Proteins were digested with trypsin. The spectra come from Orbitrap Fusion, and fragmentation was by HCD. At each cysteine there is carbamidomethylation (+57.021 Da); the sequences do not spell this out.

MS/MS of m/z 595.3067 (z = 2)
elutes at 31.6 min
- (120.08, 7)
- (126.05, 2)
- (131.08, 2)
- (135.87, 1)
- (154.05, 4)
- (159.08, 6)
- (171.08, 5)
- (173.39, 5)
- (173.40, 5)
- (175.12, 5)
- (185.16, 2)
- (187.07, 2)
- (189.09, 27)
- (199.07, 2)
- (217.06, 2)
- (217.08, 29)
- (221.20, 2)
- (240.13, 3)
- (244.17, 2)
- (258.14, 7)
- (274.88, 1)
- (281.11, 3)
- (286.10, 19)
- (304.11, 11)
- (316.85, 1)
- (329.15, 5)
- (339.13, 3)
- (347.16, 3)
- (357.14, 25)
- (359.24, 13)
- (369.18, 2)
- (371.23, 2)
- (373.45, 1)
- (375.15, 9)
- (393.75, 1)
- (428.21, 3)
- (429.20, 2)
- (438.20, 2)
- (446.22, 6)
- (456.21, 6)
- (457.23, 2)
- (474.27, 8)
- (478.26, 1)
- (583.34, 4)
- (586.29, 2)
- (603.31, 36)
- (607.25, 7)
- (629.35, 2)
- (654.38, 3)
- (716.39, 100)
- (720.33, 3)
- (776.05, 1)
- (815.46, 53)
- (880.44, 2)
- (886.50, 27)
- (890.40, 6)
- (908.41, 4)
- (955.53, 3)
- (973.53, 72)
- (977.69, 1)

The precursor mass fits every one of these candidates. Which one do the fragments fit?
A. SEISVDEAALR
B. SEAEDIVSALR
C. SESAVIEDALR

C, that is, SESAVIEDALR.

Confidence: 99%
Peak annotations: 175.12: y1 | 359.24: y3 | 474.27: y4 | 603.31: y5 | 716.39: y6 | 815.46: y7 | 886.50: y8 | 973.53: y9 | 217.08: b2 | 304.11: b3 | 375.15: b4 | 586.29: y5-17 | 955.53: y9-18 | 478.26: y9-18^2+ | 199.07: b2-18 | 286.10: b3-18 | 357.14: b4-18 | 456.21: b5-18 | 189.09: a2 | 347.16: a4 | 131.08: int SA-28 | 159.08: int SA | 187.07: int DA | 240.13: int SAV-18 | 258.14: int SAV | 371.23: int SAVI | 457.23: int VIED